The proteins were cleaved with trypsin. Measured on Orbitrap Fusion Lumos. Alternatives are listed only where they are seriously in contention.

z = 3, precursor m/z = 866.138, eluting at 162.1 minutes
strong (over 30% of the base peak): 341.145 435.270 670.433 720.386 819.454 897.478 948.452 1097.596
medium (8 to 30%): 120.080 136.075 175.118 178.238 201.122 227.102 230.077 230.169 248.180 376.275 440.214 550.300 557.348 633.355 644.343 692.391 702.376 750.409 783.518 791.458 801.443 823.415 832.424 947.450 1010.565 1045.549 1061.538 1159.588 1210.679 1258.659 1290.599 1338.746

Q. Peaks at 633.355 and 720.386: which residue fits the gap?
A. Gap of 87.031 observed, consistent with residue mass 87.032 for serine (S).

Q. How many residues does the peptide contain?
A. 20 amino acid residues.

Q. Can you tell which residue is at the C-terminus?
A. R, that is, arginine.

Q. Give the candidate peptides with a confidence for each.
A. {"(tmt)-QQFSVPENVQLSLFSIDFLR": 0.99}

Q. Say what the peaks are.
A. 819.454: b5; 720.386: b4; 1097.596: y9; 341.145: int PEN; 897.478: y7; 435.270: y3; 1210.679: y10; 791.458: a5; 230.169: whole tag; 702.376: b4-H2O; 227.102: int PE; 801.443: b5-H2O; 175.118: y1; 440.214: int VPEN; 120.080: Imm-F; 1010.565: y8; 1045.549: b7; 750.409: y6; 1159.588: b8; 1258.659: b9; 550.300: y4; 633.355: b3; 1338.746: y11; 692.391: a4; 201.122: int LS

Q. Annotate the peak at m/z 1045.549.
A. m/z 1045.549: b7, the first 7 residues (QQFSVPE), charge 1+.

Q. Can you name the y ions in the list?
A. y1, y3, y4, y6, y7, y8, y9, y10 and y11.

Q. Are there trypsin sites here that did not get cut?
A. It has none.